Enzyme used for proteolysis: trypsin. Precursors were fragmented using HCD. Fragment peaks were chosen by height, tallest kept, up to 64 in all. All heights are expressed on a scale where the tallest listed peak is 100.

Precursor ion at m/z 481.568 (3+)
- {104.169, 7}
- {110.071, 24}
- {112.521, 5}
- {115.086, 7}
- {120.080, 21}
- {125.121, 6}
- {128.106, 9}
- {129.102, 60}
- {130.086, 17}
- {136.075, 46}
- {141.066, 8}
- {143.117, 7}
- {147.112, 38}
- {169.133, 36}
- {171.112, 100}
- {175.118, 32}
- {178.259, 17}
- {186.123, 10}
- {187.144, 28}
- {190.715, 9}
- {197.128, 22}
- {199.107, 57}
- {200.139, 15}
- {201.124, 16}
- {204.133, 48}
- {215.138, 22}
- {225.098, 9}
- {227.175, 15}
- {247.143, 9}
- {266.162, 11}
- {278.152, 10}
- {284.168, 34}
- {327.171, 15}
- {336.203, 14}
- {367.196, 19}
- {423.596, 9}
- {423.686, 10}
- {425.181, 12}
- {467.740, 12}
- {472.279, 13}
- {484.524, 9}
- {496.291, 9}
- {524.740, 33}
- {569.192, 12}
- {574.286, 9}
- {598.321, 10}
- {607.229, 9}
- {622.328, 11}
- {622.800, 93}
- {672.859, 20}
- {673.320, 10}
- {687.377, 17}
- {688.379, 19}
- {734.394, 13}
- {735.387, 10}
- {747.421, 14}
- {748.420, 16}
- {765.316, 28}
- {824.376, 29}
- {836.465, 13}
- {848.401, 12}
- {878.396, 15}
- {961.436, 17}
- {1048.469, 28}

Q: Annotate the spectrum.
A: {"y1 +K": 147.112, "y2 +G": 204.133, "y3 +Y": 367.196, "y7": 824.376, "y8 +H": 961.436, "y9 +S": 1048.469, "y9^2": 524.740, "y11^2 +PV": 622.800, "y12^2 +T": 673.320, "b2 +PT": 199.107, "y1-H2O": 129.102, "y1-NH3": 130.086, "y2-H2O": 186.123, "b3-H2O": 278.152, "a2": 171.112, "internal PV-CO": 169.133, "internal PV": 197.128, "internal SH": 225.098, "immonium H": 110.071, "immonium Y": 136.075}

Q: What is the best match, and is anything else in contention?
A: PTPVSHNDDLYGK
ID confidence: confident